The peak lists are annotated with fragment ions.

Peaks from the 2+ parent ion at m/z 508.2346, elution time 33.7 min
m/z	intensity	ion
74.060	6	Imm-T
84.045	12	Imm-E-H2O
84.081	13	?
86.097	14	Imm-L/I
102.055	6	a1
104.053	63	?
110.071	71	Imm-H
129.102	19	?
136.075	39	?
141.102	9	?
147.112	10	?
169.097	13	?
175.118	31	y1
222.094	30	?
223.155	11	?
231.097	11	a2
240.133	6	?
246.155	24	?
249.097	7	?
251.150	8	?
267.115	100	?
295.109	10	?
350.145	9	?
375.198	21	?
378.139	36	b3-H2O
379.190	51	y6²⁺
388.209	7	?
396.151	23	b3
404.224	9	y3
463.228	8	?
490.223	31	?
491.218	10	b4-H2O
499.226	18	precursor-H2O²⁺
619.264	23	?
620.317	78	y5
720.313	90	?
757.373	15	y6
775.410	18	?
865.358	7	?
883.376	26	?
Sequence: EEHLCTQR (95%)
Modified residues: none
Formula: C40H66N14O15S
Monoisotopic mass: 1014.4553 Da
Explained intensity: 39%
Bonds covered: 4 of 7
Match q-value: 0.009
Precursor neutral mass: 1014.455 Da

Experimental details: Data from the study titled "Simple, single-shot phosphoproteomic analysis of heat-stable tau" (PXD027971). The study's record names Macaca mulatta and Rattus norvegicus. The sample: material: dorsolateral prefrontal cortex; time: 25.3 years of age; age group: aged; extract: heat-stable fraction, total lysate (unenriched). Digested with trypsin. These spectra were measured on Q Exactive.